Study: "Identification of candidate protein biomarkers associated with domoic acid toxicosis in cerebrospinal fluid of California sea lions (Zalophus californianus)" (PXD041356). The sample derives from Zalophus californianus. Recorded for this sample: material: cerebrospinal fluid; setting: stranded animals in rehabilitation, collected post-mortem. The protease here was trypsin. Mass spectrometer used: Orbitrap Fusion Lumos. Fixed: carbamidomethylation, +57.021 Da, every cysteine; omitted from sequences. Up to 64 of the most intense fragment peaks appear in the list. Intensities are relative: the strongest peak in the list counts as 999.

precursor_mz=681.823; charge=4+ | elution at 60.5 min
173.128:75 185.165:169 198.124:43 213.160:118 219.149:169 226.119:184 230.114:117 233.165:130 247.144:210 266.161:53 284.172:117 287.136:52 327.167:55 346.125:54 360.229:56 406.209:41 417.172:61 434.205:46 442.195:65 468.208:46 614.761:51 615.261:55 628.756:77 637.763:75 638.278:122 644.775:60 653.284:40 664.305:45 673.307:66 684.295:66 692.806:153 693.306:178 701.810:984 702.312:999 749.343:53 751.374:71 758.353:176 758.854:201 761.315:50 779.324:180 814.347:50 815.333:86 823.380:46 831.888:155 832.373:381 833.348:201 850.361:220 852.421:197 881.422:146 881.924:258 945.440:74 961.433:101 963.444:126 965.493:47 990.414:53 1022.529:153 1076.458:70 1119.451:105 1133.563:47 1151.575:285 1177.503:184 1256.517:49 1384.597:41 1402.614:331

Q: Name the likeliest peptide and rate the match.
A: TQGFTEDAIVFLPQTDKCMEEHK (confidence 99%)

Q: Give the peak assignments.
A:
mz,ion
284.172,y2
417.172,y6++
961.433,y7
1076.458,y8
1177.503,y9
653.284,y10++
1402.614,y11
701.810,y11++
468.208,y11+++
758.353,y12++
831.888,y13++
881.422,y14++
230.114,b2
287.136,b3
434.205,b4
779.324,b7
850.361,b8
963.444,b9
266.161,y2-H2O
644.775,y10-NH3++
1384.597,y11-H2O
692.806,y11-H2O++
749.343,y12-H2O++
823.380,y13-NH3++
761.315,b7-H2O
945.440,b9-H2O
406.209,a4
185.165,internal IV-CO
198.124,internal PQ-CO
213.160,internal IV
219.149,internal VF-CO
226.119,internal PQ
247.144,internal VF
327.167,internal PQT
346.125,internal TED
360.229,internal IVF
442.195,internal PQTD
693.306,y11-H2O++ isotope
702.312,y11++ isotope
758.854,y12++ isotope
881.924,y14++ isotope